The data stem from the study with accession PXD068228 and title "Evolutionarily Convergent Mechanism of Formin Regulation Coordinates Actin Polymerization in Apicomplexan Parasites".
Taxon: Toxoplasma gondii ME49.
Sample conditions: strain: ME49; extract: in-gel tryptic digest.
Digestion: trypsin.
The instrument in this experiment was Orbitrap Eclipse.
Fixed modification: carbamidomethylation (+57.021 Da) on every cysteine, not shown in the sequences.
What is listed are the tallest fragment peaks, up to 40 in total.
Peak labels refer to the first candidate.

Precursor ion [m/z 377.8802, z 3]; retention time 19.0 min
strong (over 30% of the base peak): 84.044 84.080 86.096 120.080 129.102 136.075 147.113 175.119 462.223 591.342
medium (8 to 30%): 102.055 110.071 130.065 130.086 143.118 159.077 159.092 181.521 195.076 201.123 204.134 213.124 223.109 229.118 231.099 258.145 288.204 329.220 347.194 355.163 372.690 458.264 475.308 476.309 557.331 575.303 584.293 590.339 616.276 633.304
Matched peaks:
mz,ion
147.113,y1
347.194,y3
462.223,y4
575.303,y5
329.220,b3
458.264,b4
557.331,b5
129.102,y1-H2O
130.086,y1-NH3
258.145,y2-H2O
213.124,b2-NH3
84.044,immonium E-H2O
84.080,immonium K-NH3
86.096,immonium L/I
102.055,immonium E
What it could be:
  KTVEVLDAEK [99%]
Mass error: +0.4 ppm
Explained intensity: 50%
Protein match: Uncharacterized protein (TGME49_217680, S8EUV4)
Residues: 1784-1793
Protein's organism: Toxoplasma gondii